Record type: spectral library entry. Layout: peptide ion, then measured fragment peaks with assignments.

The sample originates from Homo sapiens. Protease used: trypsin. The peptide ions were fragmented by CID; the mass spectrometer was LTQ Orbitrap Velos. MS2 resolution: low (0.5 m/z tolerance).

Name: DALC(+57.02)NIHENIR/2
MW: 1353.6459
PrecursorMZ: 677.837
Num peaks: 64
243.18 6
271.22 5 y2-17
302.22 5
372.26 10
390.28 9
402.39 10 y3
418.33 15
419.34 6
435.41 5
492.27 8
510.34 5
513.31 12 y4-18
514.35 4
519.62 12
528.37 26 y8(2+)
531.28 24 y4
532.24 8 y4 iso1
545.44 5
546.38 6 a5
548.37 51
549.31 16
556.38 4 b5-18
561.82 6
562.47 11
563.35 16
585.04 22 y9(2+)
586.00 4
590.36 5
612.13 5
617.44 5
619.62 11
620.56 40 y10(2+)
624.11 6
625.04 8
628.22 13
633.33 6
641.42 18
642.56 80
645.68 4
647.58 6
651.42 5 y5-17
659.46 100
660.42 71
661.38 15
665.52 10
666.45 8
668.21 83 y5
668.84 37 parent-18(2+)
669.49 63
670.58 7
708.09 5
781.51 9 y6
801.16 4
824.43 8 b7
873.57 6
874.56 4
879.01 5
881.35 7
890.54 9
895.54 17 y7
896.51 7 y7 iso1
1055.52 8 y8
1056.54 5 y8 iso1
1180.51 4 b10
Probability: 0.99